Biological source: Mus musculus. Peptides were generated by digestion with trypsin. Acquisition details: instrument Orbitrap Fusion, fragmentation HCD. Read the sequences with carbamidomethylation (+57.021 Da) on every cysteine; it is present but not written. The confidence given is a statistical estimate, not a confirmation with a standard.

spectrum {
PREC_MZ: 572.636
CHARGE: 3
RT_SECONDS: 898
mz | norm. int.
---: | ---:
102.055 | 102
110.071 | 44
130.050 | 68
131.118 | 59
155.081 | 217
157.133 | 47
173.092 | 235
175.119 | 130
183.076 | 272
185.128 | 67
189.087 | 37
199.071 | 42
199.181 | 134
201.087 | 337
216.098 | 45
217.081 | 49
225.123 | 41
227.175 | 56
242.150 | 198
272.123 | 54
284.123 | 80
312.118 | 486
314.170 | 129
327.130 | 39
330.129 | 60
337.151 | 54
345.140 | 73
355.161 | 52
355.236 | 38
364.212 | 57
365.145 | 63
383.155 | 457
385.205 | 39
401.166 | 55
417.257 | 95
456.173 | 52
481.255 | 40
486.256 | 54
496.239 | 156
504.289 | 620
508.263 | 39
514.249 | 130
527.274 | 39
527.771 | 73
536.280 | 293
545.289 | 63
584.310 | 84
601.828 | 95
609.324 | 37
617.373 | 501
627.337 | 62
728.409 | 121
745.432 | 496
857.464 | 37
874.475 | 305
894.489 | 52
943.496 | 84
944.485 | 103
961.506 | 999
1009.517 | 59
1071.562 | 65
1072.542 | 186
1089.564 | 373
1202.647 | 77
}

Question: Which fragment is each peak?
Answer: 102.06 a1+, 157.13 int AL-CO, 173.09 a2+, 175.12 y1+, 183.08 b2-H2O+, 185.13 int AL, 189.09 int SE-CO, 199.07 int SE-H2O, 199.18 int LI-CO, 201.09 b2+, 216.10 int QS, 217.08 int SE, 227.18 int LI, 242.15 int IQ, 272.12 int AEA, 312.12 b3-H2O+, 314.17 int EAL, 327.13 int QSE-H2O, 330.13 b3+, 345.14 int QSE, 355.24 int LIQ, 364.21 y5-H2O++, 383.16 b4-H2O+, 385.21 int AEAL, 401.17 b4+, 417.26 y2+, 481.26 y7++, 486.26 a5+, 496.24 b5-H2O+, 504.29 y3+, 514.25 b5+, 536.28 y8-H2O++, 545.29 y8++, 601.83 y9++, 609.32 b6-H2O+, 617.37 y4+, 627.34 b6+, 728.41 y5-NH3+, 745.43 y5+, 874.48 y6+, 943.50 y7-H2O+, 944.49 y7-NH3+, 961.51 y7+, 1071.56 y8-H2O+, 1072.54 y8-NH3+, 1089.56 y8+, 1202.65 y9+

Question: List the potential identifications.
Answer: EAEALIQSEQLSK(gg)R
Estimated confidence: 99%
Next best: none close